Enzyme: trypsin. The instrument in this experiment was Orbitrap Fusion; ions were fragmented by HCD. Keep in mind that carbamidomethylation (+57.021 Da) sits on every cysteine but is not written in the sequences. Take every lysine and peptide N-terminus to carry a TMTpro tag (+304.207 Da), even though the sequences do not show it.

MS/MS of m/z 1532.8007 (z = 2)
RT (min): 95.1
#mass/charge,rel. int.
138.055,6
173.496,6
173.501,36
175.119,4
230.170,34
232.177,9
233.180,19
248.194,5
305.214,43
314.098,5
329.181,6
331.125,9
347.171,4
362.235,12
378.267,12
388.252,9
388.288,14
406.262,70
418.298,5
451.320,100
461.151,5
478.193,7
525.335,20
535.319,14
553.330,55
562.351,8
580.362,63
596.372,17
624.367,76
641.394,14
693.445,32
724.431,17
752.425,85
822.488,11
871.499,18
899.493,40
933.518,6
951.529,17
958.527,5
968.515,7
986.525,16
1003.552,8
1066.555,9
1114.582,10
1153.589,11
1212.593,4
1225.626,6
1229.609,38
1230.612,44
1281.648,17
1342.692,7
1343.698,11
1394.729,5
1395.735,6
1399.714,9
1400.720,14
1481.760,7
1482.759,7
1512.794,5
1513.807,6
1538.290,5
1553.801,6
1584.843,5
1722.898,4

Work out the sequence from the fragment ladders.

Precursor record: m/z 1532.8007 | charge 2+ | neutral mass 3063.587 Da.

In the y series, reading runs from the C-terminus and begins at water plus a proton (19.018):
y1 451.320: +432.302 = K(+304.21)
y2 580.362: +129.042 = E
y3 693.445: +113.083 = L/I
y4 822.488: +129.043 = E
y5 951.529: +129.041 = E
y6 1066.555: +115.026 = D
y7 1153.589: +87.034 = S
y ion 1281.648: +128.059 = a gap consistent with Q, or A + G
y ion 1394.729: +113.081 = L/I
y ion 1481.760: +87.031 = S
y ion 1722.898: +241.138 = a gap consistent with L/I + Q
What remains between the final y ion and the whole peptide (MH+)? 1341.70 = a stretch that the mass alone does not identify

b series, read from the N-terminus, starting from a proton (1.007):
b1 406.262: +405.255 = T with the terminal +304.21
b2 553.330: +147.068 = F
b3 624.367: +71.037 = A
b4 752.425: +128.058 = Q
b5 899.493: +147.068 = F
b6 986.525: +87.032 = S
b7 1114.582: +128.057 = Q
b8 1229.609: +115.027 = D
b9 1342.692: +113.083 = L/I
b10 1399.714: +57.022 = G
b11 1512.794: +113.080 = L/I

b 1512.794 plus y 1481.760 differs from the neutral mass plus two protons by 71.05 = A

That gives TFAQFSQDLGLASL[128.059 Da]SDEELEK; these steps do not settle the rest. L stands for leucine or isoleucine, which have the same mass.

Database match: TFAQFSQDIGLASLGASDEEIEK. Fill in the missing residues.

128.059 Da is GA, whose residues add up to 128.059.
Calculated mass 3063.590 Da; observed 3063.587 Da.

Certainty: 99%
Matched peaks: cleaved tag (305.214), int(GLAS) (329.181), int(SQD) (331.125), int(FAQ) (347.171), a1 (378.267), b1 (406.262), y1 (451.320), int(SDEE) (461.151), int(FSQD) (478.193), a2 (525.335), b2-H2O (535.319), b2 (553.330), y2-H2O (562.351), y2 (580.362), a3 (596.372), b3 (624.367), y3 (693.445), a4 (724.431), b4 (752.425), y4 (822.488), a5 (871.499), b5 (899.493), y5-H2O (933.518), y5 (951.529), a6 (958.527), b6-H2O (968.515), b6 (986.525), y6 (1066.555), b7 (1114.582), y7 (1153.589), b8-NH3 (1212.593), b8 (1229.609), b8 iso1 (1230.612), y9 (1281.648), b9 (1342.692), b9 iso1 (1343.698), y10 (1394.729), y10 iso1 (1395.735), b10 (1399.714), b10 iso1 (1400.720), y11 (1481.760), y11 iso1 (1482.759), b11 (1512.794), b11 iso1 (1513.807), y14 (1722.898)